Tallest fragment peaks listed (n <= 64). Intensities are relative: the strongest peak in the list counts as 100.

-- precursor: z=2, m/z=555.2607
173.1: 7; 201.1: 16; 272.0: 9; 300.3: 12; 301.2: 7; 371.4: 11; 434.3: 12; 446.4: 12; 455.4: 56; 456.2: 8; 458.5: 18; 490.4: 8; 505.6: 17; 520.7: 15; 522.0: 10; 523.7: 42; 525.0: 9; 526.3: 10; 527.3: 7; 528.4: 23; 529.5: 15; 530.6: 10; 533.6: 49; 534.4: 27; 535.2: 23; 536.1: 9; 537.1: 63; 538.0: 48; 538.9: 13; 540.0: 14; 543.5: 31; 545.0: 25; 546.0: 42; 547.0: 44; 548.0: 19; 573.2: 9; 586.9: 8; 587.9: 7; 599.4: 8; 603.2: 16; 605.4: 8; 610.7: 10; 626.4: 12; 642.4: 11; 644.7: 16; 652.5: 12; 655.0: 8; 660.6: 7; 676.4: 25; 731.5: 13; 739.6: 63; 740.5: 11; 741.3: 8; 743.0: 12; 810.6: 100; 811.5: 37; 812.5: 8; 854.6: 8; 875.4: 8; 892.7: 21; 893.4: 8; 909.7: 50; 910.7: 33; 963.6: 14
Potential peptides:
* AEVASM[+15.9949]ASEAK	99%
Modifications: oxidation on M6
Elemental formula: C44H76N12O19S
Theoretical neutral mass: 1108.5070 Da
Share of listed intensity explained: 44%
Neutral mass: 1108.507 Da
Residues the ladder does not order: A1-E2, S8-A10
Fragment annotation: 173.1 [a2]; 201.1 [b2]; 300.3 [b3]; 371.4 [b4]; 434.3 [y4]; 455.4 [y9 2+]; 458.5 [b5]; 505.6 [y5]; 546.0 [parent-H2O 2+]; 605.4 [b6]; 652.5 [y6]; 676.4 [b7]; 739.6 [y7]; 740.5 [y7 isotope]; 810.6 [y8]; 811.5 [y8 isotope]; 892.7 [b9 or y9-NH3]; 909.7 [y9]; 910.7 [y9 isotope]; 963.6 [b10]

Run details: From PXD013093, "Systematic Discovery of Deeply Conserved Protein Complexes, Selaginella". Taxonomy: Selaginella moellendorffii. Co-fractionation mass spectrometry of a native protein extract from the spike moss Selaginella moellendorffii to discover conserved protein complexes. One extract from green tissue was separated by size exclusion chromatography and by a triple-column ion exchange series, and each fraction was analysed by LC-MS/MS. Sample conditions: run type: fraction series; material: green tissue; extract: native protein extract, size exclusion chromatography; fraction: SEC fraction 05. The protein sample was treated with trypsin for digestion. Measurements were performed with Orbitrap Fusion Lumos as the instrument. Fragments were measured at unit resolution, so match them within 0.5 m/z.